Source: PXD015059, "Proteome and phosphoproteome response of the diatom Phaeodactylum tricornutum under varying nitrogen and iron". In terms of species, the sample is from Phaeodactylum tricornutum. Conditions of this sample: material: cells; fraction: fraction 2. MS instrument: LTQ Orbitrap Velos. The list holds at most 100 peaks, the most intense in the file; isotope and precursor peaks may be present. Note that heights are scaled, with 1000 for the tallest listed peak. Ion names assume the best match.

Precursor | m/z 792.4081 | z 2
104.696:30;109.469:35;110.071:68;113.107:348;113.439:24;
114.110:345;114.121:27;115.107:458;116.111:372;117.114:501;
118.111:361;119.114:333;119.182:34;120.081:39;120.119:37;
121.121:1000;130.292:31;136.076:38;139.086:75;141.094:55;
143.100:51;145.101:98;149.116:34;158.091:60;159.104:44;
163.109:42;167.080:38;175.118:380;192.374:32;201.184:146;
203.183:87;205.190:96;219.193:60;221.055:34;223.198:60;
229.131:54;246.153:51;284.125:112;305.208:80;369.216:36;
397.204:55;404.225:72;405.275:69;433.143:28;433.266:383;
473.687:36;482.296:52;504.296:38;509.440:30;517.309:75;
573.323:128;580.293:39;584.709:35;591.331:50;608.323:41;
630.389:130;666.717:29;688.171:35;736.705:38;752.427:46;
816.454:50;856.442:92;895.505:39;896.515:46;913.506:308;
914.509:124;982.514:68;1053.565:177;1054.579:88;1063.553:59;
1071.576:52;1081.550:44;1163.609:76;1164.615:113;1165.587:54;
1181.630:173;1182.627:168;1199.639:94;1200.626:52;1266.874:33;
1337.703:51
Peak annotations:
175.118 y1 +R
246.153 y2 +A
404.225 y4 +SA
517.309 y5 +L
630.389 y6 +L
816.454 y8 +GE
913.506 y9 +P
433.266 b1 +[iTRAQ8plex]-Q
504.296 b2 +A
158.091 y1-NH3
229.131 y2-NH3
895.505 y9-H2O
982.514 y10-H3PO4
1053.565 y11-H3PO4
573.323 b3-H3PO4
856.442 b6-H3PO4
405.275 a1
284.125 internal PGE
397.204 internal PGEL
305.208 tag ion
113.107 tag reporter
114.110 tag reporter
114.121 tag reporter
115.107 tag reporter
116.111 tag reporter
117.114 tag reporter
118.111 tag reporter
119.114 tag reporter
120.119 tag reporter
121.121 tag reporter
914.509 y9 isotope
1054.579 y11-H3PO4 isotope
Candidates:
  [iTRAQ8plex]-QAS[Phospho]PGELLSAAR | 0.99
Modifications: an iTRAQ 8-plex tag on the N-terminus and phosphorylation on S3 | Molecular formula: C57[13C]7H111N19[15N]O24P | Calculated monoisotopic mass: 1582.8023 Da | Precursor mass error: -0.4 ppm | Cleavages seen: 9 of 11 | Precursor neutral mass: 1582.802 Da | Residues whose order the peaks leave open: G5-E6, S9-A10